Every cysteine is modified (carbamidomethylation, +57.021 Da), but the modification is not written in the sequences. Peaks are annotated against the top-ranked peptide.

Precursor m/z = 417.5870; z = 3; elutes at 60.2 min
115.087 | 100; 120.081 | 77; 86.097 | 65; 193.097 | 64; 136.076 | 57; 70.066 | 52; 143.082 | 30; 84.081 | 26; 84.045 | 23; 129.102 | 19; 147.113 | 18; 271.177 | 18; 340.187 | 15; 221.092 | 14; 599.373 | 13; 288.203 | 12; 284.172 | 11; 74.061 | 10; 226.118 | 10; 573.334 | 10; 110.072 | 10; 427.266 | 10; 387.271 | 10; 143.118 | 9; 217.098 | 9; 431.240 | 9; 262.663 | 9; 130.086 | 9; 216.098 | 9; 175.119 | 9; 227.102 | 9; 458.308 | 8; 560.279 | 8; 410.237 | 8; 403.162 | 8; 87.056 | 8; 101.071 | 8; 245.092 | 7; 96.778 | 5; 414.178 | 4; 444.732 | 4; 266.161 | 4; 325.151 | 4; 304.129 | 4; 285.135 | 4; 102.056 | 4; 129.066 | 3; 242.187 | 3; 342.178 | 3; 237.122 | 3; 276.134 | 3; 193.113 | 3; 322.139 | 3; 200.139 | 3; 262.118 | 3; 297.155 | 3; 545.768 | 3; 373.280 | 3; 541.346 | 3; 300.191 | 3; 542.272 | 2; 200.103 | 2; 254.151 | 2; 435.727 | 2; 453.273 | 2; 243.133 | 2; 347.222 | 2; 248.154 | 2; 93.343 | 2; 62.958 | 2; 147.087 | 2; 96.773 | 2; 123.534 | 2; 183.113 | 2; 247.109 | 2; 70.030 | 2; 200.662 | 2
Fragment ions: imm L/I (86.097), imm P (70.066), imm K-NH3 (84.081), imm E-H2O (84.045), y1-H2O (129.102), y1 (147.113), int(PEL) (340.187), y5 (599.373), y1(2+) (74.061), b4 (427.266), b5(2+) (262.663), y1-NH3 (130.086), b4-NH3 (410.237), imm N (87.056), imm Q (101.071), imm E (102.056), b2 (242.187), y3 (373.280), y5(2+) (300.191), b5-NH3(2+) (254.151), int(PELL) (453.273)
Peptide call: LKANPQPELLK
Reliability: 0.98
Close rivals: n/a
Modifications: none; Calculated mass: 1249.7394 Da; Bonds covered: 6 of 10; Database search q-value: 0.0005; Protein match: Aspartate carbamoyltransferase catalytic subunit (pyrB, P0A788); Organism: Escherichia coli; Order not shown by the fragments: L1-K2, A3-N4, P7-E8

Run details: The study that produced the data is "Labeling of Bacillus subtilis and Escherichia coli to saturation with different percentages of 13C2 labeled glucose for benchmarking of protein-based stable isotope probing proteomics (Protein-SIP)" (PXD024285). The study's record names Escherichia coli and Bacillus subtilis subsp. subtilis 6051-HGW. Sample conditions: strain: K12; material: cells; medium: M9 minimal medium with glucose; treatment: glucose-2-13C labeling; dose: 0% 13C2 glucose (natural abundance). Proteolytic enzyme: trypsin. Fragment spectra were generated by HCD and measured on Q Exactive Plus.